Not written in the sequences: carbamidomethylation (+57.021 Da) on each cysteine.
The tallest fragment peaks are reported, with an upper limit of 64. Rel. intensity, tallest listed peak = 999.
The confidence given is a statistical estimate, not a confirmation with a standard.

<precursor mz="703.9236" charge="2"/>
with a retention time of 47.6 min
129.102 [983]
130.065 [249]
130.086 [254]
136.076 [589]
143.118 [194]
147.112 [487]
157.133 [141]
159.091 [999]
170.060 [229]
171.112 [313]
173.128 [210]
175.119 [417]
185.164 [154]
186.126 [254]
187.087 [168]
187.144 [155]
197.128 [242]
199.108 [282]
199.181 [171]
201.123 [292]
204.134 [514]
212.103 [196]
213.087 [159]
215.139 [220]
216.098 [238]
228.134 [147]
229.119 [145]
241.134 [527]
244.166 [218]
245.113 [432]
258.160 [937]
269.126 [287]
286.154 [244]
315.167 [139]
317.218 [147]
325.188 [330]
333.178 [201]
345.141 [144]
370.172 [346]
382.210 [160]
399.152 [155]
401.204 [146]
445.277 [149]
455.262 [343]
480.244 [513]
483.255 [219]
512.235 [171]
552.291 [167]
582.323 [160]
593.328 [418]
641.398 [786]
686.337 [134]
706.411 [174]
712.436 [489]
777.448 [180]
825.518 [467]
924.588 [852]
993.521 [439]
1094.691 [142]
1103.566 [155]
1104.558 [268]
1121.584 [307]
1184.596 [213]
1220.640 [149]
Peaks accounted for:
ion	m/z
y1-H2O	129.10
y1-NH3	130.09
y1	147.11
a2	171.11
b2	199.11
y2	204.13
int(PNG)	269.13
y3	317.22
int(PVQ)	325.19
b4	370.17
int(PNGI)	382.21
y4	445.28
a5	455.26
b5	483.26
b6	582.32
y6	641.40
y7	712.44
y8	825.52
y9	924.59
y11	1094.69
Leading candidate: TPNGIVLAPVQLGK (secure, 99%)
Calculated mass: 1405.8293 Da | Error: +2.4 ppm | Stretches of unproven order: T1-P2, P9-V10

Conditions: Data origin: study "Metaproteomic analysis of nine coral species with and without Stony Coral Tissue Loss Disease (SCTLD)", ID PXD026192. Sample details: organism: Meandrina meandrites; material: coral nubbin (tissue with skeleton). The peptides come from proteins digested with trypsin. Measured on Orbitrap Fusion Lumos.